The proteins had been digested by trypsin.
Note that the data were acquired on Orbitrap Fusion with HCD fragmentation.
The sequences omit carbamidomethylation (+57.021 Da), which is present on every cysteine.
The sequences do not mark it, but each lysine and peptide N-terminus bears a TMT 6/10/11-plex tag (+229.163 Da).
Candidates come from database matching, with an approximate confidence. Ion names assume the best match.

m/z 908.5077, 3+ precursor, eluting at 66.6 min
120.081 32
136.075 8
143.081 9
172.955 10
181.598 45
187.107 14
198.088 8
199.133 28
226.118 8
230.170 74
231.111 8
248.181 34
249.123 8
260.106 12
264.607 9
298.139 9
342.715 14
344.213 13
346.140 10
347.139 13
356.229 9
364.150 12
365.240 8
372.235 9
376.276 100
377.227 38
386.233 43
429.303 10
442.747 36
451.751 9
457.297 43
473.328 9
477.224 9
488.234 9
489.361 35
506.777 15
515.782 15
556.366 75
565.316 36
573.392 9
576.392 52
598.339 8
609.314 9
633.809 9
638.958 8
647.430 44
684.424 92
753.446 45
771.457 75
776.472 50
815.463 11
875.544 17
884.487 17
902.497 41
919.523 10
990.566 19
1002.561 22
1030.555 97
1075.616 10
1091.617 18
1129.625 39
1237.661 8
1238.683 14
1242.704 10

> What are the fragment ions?
376.276 = y1, 489.361 = y2, 576.392 = y3, 647.430 = y4, 776.472 = y5, 875.544 = y6, 990.566 = y7, 1091.617 = y8, 1238.683 = y9, 344.213 = b1, 457.297 = b2, 556.366 = b3, 684.424 = b4, 771.457 = b5, 902.497 = b6, 1030.555 = b7, 1129.625 = b8, 1242.704 = b9, 753.446 = b5-H2O, 884.487 = b6-H2O, 429.303 = a2, 1002.561 = a7, 231.111 = int(FT-H2O), 249.123 = int(FT), 260.106 = int(MQ), 346.140 = int(FTD-H2O), 347.139 = int(QSM), 364.150 = int(FTD), 120.081 = Imm-F, 230.170 = whole tag

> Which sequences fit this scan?
NLVQSMQVLSGVFTDVEASLK
How sure: 0.99

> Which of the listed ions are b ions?
b1, b2, b3, b4, b5, b6, b7, b8 and b9.